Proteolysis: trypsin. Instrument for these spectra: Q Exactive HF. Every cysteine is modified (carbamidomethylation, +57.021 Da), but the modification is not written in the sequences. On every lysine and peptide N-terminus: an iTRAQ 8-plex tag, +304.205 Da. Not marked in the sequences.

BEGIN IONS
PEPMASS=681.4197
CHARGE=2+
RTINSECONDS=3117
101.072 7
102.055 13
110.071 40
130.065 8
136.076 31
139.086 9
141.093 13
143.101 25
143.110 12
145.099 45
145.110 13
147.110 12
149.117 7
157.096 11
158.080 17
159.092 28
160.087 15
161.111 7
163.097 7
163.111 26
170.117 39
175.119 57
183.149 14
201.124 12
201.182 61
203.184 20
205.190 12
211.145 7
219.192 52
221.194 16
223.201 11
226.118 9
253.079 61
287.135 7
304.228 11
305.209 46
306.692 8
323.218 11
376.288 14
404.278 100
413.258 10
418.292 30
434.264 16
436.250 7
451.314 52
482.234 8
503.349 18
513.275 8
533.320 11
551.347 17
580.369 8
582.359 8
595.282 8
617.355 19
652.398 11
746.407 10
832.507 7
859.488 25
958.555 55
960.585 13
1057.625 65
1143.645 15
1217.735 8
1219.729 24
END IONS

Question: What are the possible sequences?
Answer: VVLESLIER, 99%

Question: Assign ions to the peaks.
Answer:
- y1, 175.12
- y5, 617.36
- y6, 746.41
- y7, 859.49
- y8, 958.56
- b1, 404.28
- b2, 503.35
- b5, 832.51
- y2-NH3, 287.14
- a1, 376.29
- imm E, 102.06

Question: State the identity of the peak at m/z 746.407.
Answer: That's y6 at m/z 746.407, in other words the last 6 residues (ESLIER), charge 1+.

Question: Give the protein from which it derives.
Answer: KASH domain-containing protein (C7M84_007305, A0A3R7N0S5), residues 904 to 912.